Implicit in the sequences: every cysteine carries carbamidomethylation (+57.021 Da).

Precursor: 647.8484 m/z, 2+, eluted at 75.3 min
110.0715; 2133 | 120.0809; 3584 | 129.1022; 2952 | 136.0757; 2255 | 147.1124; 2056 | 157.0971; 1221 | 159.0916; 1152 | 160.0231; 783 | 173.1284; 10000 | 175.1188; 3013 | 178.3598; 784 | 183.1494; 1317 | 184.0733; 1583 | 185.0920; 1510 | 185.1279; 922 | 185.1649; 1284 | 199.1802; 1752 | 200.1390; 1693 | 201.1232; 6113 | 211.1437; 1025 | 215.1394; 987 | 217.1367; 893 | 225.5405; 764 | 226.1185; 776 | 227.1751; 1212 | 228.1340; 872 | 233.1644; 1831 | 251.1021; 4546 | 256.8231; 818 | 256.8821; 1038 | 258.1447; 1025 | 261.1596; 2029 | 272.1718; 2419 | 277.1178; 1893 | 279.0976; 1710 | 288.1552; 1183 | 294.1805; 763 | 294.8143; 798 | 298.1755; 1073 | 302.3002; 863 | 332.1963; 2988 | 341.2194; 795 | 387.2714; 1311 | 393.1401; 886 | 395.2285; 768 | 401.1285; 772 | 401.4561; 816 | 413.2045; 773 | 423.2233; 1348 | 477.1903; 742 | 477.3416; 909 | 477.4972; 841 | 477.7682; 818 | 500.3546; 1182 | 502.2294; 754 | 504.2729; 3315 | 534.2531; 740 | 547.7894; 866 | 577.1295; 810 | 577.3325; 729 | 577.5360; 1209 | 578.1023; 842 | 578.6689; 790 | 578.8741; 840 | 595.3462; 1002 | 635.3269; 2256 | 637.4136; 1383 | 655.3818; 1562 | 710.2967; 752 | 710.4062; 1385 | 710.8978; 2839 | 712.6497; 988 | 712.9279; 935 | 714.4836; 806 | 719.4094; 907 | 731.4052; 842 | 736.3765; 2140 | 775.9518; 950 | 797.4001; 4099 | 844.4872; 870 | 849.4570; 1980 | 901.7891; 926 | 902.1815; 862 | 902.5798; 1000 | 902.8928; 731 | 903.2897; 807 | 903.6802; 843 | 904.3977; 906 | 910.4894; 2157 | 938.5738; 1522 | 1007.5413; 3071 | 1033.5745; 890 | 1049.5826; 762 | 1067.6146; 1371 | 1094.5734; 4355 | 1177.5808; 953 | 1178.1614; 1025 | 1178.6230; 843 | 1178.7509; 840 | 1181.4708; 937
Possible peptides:
1. TVSPLSDSITFK (prob. 99%)
Mods: none; Chemical formula: C58H95N13O20; Theoretical neutral mass: 1293.6816 Da; Precursor mass error: +0.5 ppm; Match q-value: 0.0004; Species: Phaffia rhodozyma; Precursor neutral mass: 1293.682 Da; Order not shown by the fragments: T1-V2, S6-D7, S8-I9
Fragment assignments:
120.0809	imm. F
129.1022	y1-H2O
147.1124	y1
173.1284	a2
201.1232	b2
288.1552	b3
294.1805	y2
298.1755	int(SPL)
395.2285	y3
413.2045	int(PLSD)
504.2729	y9^2+
547.7894	y10^2+
577.3325	y5-H2O
595.3462	y5
797.4001	y7
910.4894	y8
1007.5413	y9
1094.5734	y10

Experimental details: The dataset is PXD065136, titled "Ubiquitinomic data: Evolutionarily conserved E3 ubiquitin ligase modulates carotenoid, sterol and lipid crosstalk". Taxonomy: Phaffia rhodozyma. Experimental condition: strain: CBS 6938; material: cells; time: 12 h culture; extract: K-ε-GG ubiquitin remnant peptide enrichment. The proteins were cleaved with trypsin. Instrument and fragmentation method: Q Exactive HF-X, HCD.